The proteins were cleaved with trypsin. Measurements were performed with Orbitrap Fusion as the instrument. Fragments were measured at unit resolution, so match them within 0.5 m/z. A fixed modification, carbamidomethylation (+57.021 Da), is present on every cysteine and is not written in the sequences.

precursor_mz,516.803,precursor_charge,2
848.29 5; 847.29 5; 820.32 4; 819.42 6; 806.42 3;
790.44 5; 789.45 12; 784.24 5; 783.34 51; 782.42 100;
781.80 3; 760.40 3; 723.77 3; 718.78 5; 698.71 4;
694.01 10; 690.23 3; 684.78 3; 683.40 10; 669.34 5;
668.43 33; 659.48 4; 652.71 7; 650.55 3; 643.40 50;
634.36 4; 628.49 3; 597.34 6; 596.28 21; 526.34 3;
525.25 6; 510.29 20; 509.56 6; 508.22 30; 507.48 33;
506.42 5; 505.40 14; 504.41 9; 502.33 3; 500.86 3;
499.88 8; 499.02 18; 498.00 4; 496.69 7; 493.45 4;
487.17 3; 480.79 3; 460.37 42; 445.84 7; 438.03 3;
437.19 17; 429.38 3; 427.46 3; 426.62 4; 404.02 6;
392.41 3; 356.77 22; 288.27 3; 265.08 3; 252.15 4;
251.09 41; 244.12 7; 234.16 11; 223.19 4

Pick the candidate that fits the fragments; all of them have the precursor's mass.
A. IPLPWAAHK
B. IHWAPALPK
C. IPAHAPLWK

B
Matched fragment ions of the b and y series: 2 for A, 10 for B and 2 for C.

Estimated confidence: 0.99
Peak labels: y7 782.42, y7 iso1 783.34, y8^2+ 460.37, b2 251.09, parent-18^2+ 507.48, y6 596.28, b3 437.19, b7 789.45, y2 244.12, y5 525.25, y6 iso1 597.34, b7 iso1 790.44, a2 223.19, b3 iso1 438.03